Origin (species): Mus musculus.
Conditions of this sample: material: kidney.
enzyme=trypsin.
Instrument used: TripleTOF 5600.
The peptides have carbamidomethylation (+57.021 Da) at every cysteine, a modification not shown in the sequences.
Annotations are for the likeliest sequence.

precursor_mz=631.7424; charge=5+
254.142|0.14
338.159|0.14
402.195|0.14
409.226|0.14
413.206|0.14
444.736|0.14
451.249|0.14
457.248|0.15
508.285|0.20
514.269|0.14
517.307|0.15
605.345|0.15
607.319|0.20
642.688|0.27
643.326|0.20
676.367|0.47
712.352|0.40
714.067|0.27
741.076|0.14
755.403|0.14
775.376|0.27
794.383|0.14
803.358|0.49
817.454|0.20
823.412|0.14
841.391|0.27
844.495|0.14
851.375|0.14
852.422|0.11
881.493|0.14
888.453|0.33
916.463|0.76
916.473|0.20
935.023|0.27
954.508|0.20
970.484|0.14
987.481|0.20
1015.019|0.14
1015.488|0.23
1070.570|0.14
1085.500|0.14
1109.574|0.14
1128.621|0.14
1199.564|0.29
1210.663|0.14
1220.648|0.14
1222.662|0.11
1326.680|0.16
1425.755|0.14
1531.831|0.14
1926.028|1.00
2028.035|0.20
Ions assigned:
409.226 → y7²⁺
642.688 → y18³⁺
643.326 → b5
676.367 → y19³⁺
712.352 → b13-NH3²⁺
714.067 → y20³⁺
803.358 → b6
817.454 → y7
888.453 → a7
916.463 → b7
935.023 → y17²⁺
954.508 → b17-H2O²⁺
1070.570 → y20²⁺
1326.680 → b12-NH3
1926.028 → y18
Potential peptides:
1) NFRPQCIVLTGGPMTRPALLDITHAFTK (prob. 90%)
Modified residues: only the fixed ones; Calculated mass: 3153.6580 Da; Precursor error: +5.6 ppm; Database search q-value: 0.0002; Precursor neutral mass: 3153.676 Da; Order not fixed by the main ion series: N1-Q5, G12-D21, I22-K28